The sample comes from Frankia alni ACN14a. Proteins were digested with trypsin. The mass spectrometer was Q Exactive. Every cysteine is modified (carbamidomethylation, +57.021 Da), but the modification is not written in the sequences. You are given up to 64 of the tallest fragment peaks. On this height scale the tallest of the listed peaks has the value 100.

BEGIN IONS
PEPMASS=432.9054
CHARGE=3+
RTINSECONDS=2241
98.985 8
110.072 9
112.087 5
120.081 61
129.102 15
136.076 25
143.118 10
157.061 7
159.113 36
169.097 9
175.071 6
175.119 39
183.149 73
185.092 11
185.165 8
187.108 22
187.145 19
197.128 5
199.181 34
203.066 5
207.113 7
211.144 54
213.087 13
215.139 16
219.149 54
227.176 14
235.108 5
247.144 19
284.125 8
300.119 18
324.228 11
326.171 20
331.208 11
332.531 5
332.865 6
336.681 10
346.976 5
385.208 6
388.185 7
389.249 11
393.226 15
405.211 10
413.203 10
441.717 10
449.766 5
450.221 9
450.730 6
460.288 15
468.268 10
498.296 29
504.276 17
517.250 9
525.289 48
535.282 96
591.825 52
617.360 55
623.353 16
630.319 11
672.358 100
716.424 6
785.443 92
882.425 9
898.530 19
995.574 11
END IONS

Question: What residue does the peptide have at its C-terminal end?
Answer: R, arginine.

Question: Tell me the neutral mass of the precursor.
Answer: 1295.694 Da, which is the difference m/z − 1.00728 multiplied by 3.

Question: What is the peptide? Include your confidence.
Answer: VSDPIIFGHGVR, secure

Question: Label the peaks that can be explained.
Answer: 672.358 is y6; 785.443 is y7; 120.081 is imm. F; 525.289 is y5; 175.119 is y1; 159.113 is a2; 498.296 is y9++; 187.108 is b2; 326.171 is DPI internal; 898.530 is y8; 300.119 is SDP internal; 393.226 is y7++; 331.208 is y3; 324.228 is PII internal; 995.574 is y9; 413.203 is SDPI internal; 468.268 is y4; 336.681 is y6++; 110.072 is imm. H; 169.097 is b2-H2O; 284.125 is b3-H2O; 332.865 is y9+++ M+1; 332.531 is y9+++; 449.766 is y8++; 112.087 is imm. R-NH3